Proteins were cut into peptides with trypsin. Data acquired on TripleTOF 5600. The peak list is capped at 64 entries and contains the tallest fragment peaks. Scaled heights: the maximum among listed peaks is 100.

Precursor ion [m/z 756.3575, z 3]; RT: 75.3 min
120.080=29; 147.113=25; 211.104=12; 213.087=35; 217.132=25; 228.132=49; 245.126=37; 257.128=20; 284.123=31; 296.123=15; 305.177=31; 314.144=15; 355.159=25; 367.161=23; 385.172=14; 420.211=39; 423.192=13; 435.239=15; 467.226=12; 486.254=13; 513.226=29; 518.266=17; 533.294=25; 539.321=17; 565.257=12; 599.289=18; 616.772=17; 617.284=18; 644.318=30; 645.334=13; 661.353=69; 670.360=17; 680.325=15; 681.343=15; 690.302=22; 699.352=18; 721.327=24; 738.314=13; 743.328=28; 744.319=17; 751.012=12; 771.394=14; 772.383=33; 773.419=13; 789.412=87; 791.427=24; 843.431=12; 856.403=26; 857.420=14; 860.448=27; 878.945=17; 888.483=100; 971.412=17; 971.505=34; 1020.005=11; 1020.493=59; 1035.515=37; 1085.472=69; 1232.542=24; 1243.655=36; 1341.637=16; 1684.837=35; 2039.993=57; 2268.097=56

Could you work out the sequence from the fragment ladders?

Converting the precursor at m/z 756.3575 (3+) to neutral mass gives 2266.051 Da.

The y series is read from the C-terminus and starts from water plus a proton (19.018):
y1 147.113: +128.095 = K
y3 305.177: +158.064 = a gap that fits A + S, or G + T (order open)
y4 420.211: +115.034 = D
y5 533.294: +113.083 = L/I
y6 661.353: +128.059 = Q
y7 789.412: +128.059 = Q
y8 888.483: +99.071 = V
y9 1035.515: +147.032 = M(+15.99)
Step from the final y ion to the whole peptide (MH+): 1231.54 = unidentified residues

With a proton (1.007) as the starting point, the b ladder from the N-terminus reads:
b2 213.087: +212.080 = a gap that fits D + P (order open)
b4 385.172: +172.085 = a gap that fits A + T (order open)
b5 513.226: +128.054 = Q
b7 743.328: +230.102 = a gap that fits E + T, or M + V (order open)
b8 856.403: +113.075 = L/I
b9 971.412: +115.009 = D
b10 1085.472: +114.060 = N
b11 1232.542: +147.070 = F

Together the steps give {212.080}{172.085}Q{230.102}LDNFM(ox)VQQLD{158.064}K, with each open stretch written as its mass. Leu and Ile weigh the same, so both are written L.

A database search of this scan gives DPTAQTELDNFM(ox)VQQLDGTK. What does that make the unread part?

The gap of 212.080 is DP, calculated 212.080.
The gap of 172.085 is TA, calculated 172.085.
The gap of 230.102 is TE, calculated 230.090.
The gap of 158.064 is GT, calculated 158.069.
Peptide mass: 2266.042 Da (calculated).

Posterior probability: 99%
Labelled peaks: 120.080 -> F immonium | 147.113 -> y1 | 213.087 -> b2 | 296.123 -> b3-H2O | 305.177 -> y3 | 367.161 -> b4-H2O | 385.172 -> b4 | 420.211 -> y4 | 513.226 -> b5 | 518.266 -> y9 2+ | 533.294 -> y5 | 644.318 -> y6-NH3 | 661.353 -> y6 | 743.328 -> b7 | 771.394 -> y7-H2O | 772.383 -> y7-NH3 | 789.412 -> y7 | 856.403 -> b8 | 888.483 -> y8 | 971.412 -> b9 | 1035.515 -> y9 | 1085.472 -> b10 | 1232.542 -> b11